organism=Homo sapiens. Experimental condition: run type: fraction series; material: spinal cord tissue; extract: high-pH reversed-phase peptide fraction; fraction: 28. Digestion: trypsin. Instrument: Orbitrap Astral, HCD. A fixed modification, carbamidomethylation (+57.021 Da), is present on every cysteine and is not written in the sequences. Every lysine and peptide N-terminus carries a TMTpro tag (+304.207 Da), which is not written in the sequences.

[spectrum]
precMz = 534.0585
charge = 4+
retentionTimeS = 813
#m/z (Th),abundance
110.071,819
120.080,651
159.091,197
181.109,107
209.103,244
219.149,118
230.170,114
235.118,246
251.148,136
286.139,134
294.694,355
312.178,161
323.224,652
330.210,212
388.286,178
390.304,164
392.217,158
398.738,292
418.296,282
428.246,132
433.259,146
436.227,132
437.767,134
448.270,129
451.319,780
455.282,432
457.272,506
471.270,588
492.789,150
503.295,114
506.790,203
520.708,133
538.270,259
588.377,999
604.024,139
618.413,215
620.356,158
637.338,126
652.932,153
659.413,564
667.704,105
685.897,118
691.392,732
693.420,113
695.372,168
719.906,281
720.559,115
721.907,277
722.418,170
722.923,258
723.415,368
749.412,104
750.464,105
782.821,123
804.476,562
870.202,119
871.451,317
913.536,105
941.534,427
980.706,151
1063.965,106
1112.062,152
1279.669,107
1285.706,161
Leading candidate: IISVFVDALPHVPEHR
Est. probability: 90%
PTMs: only the fixed ones
Mass error: -0.8 ppm
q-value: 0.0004
Organism: Homo sapiens
Order taken from the database: I2-S3, V4-L9, P10-H11, P13-E14, H15-R16
Ions assigned:
y(2) +HR: 312.18
y(4) +PE: 538.27
y(5) +V: 637.34
y(7) +PH: 871.45
y(7)^2: 436.23
b(1) +I: 418.30
b(3) +IS: 618.41
a(1): 390.30
imm H: 110.07
imm F: 120.08